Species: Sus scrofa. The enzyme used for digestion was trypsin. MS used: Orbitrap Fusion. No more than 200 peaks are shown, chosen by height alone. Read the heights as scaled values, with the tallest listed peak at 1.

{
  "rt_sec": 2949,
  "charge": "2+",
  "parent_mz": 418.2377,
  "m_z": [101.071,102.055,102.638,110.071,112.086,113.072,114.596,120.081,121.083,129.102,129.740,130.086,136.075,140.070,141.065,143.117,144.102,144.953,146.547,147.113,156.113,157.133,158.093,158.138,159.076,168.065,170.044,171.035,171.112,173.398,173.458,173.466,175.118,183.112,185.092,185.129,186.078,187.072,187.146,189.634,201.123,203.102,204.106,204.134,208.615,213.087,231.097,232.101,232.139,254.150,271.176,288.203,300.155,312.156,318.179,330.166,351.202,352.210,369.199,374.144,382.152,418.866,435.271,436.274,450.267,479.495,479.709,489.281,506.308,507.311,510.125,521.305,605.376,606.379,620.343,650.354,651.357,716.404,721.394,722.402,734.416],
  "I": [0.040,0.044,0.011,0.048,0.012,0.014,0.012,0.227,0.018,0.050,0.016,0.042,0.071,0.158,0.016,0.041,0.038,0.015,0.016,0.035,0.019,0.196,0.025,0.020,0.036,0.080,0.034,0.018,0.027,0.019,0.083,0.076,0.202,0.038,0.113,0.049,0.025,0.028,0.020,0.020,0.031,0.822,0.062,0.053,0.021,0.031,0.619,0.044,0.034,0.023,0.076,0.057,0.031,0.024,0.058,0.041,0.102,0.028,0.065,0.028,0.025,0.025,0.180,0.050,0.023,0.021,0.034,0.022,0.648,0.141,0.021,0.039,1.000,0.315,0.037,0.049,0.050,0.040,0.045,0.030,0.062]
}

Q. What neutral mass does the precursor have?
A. That works out to 834.461 Da: (m/z − 1.00728) × 2.

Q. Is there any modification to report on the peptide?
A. No, none.

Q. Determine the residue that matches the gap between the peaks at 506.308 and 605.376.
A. A residue mass of 99.068, that of valine (V), matches the observed gap of 99.068.

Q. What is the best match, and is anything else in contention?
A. TEVAFLR - 99%

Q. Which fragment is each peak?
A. E immonium at 102.055, R-17 immonium at 112.086, F immonium at 120.081, F immonium+i at 121.083, int. VA-28 at 143.117, y1-17 at 158.093, int. VA at 171.112, y1 at 175.118, a2 at 203.102, a2+i at 204.106, b2-18 at 213.087, b2 at 231.097, b2+i at 232.101, y2-17 at 271.176, y2 at 288.203, int. EVA at 300.155, b3-18 at 312.156, int. VAF at 318.179, b3 at 330.166, y3 at 435.271, y3+i at 436.274, y4-17 at 489.281, y4 at 506.308, y4+i at 507.311, y5 at 605.376, y5+i at 606.379, y6-18 at 716.404, y6 at 734.416

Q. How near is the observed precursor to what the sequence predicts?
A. Theory gives m/z 418.2373; the error is then +1.1 ppm.